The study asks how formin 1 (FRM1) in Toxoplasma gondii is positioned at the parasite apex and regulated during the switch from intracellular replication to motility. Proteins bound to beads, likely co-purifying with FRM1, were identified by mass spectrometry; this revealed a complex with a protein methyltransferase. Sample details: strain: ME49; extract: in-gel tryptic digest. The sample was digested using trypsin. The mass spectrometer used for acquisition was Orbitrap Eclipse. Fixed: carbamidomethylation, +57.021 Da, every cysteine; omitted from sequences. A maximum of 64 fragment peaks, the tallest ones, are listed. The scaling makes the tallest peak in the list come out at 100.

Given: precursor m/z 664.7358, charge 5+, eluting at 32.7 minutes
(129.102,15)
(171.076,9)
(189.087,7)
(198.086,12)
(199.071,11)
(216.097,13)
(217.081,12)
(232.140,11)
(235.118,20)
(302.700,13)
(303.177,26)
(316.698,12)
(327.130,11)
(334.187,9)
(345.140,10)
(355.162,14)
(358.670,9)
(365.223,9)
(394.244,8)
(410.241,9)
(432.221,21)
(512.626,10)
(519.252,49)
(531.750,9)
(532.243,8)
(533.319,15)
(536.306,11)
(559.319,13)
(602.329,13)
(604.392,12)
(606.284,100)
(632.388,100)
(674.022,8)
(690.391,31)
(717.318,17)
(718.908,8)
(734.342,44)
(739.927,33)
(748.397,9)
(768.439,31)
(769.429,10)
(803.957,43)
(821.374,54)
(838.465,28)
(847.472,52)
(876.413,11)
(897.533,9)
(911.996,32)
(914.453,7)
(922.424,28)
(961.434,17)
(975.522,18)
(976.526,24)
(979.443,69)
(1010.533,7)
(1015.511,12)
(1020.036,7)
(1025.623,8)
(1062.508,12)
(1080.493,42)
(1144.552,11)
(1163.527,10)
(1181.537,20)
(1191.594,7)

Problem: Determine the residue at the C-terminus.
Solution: R = arginine.

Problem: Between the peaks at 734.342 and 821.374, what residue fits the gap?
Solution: Subtraction gives 87.032, which matches the residue mass of serine (S) (87.032).

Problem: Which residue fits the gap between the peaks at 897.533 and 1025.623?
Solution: The gap is 128.090, which matches lysine (K), residue mass 128.095.

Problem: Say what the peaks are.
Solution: 632.388 = b6, 606.284 = y6, 979.443 = y10, 821.374 = y8, 847.472 = b18^2, 519.252 = y5, 734.342 = y7, 803.957 = b17^2, 1080.493 = y11, 739.927 = b15^2, 911.996 = b19^2, 690.391 = b14^2, 768.439 = b16^2, 838.465 = b18-18^2, 922.424 = y9, 303.177 = y3, 432.221 = y4, 1181.537 = y12, 235.118 = int(PH), 961.434 = y10-18, 717.318 = y7-17, 533.319 = b5, 355.162 = int(PADA), 216.097 = int(QS), 316.698 = b6^2, 198.086 = int(QS-18), 604.392 = a6, 217.081 = int(SE), 232.140 = y2, 536.306 = b17^3, 327.130 = int(SEQ-18), 199.071 = int(SE-18), 345.140 = int(SEQ), 512.626 = b16^3, 1163.527 = y12-18, 171.076 = int(ST-18), 358.670 = y7-18^2, 897.533 = b9, 334.187 = int(PHV), 365.223 = b7^2, 1025.623 = b10, 394.244 = int(PPAK), 189.087 = int(ST), 1010.533 = b21-18^2

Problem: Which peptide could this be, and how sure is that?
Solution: LGKPHVPPAKPADAVGASEQSTTTGTSQSSEAGR
Match probability: 0.99

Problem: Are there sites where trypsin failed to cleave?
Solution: No missed sites.

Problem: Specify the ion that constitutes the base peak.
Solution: Peak m/z 632.388 -> b6: the first 6 residues (LGKPHV), charge 1+.